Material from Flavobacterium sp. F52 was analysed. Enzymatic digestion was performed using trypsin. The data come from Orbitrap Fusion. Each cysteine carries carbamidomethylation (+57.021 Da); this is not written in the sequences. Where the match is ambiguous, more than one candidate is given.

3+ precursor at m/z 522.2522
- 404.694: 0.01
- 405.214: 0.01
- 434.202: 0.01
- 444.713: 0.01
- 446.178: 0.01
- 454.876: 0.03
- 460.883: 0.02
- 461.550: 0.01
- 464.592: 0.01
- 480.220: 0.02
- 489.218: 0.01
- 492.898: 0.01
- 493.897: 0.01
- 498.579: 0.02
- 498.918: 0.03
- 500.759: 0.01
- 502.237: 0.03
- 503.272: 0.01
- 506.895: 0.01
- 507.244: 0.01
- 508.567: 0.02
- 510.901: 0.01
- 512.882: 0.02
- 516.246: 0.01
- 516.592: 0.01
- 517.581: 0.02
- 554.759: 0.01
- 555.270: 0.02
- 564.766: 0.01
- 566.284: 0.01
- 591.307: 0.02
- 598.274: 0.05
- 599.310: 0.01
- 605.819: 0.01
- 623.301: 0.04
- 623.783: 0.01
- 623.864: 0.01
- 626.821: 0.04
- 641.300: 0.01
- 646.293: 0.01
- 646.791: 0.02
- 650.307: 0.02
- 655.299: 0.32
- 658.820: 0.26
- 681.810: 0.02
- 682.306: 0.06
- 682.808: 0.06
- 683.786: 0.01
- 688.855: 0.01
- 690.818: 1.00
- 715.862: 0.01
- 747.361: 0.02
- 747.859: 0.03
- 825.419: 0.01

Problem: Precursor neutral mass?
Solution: Taking the proton mass 1.00728 off the m/z and then multiplying by 3 gives 1563.735 Da.

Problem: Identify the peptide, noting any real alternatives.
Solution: ALANSRPDLM(+15.99)M(+15.99)TGR
Match confidence: probable

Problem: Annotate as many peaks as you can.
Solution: 404.69 is b8-NH3 2+; 460.88 is y12 3+; 480.22 is y4; 516.25 is p-H2O 3+; 554.76 is y9 2+; 598.27 is y10 2+; 623.30 is y11-CH4SO 2+; 646.29 is y11-H2O 2+; 646.79 is y11-NH3 2+; 655.30 is y11 2+; 658.82 is y12-CH4SO 2+; 681.81 is y12-H2O 2+; 682.31 is y12-NH3 2+; 682.81 is y12-NH3 2+ isotope; 690.82 is y12 2+; 747.36 is y13 2+; 747.86 is y13 2+ isotope; 825.42 is b8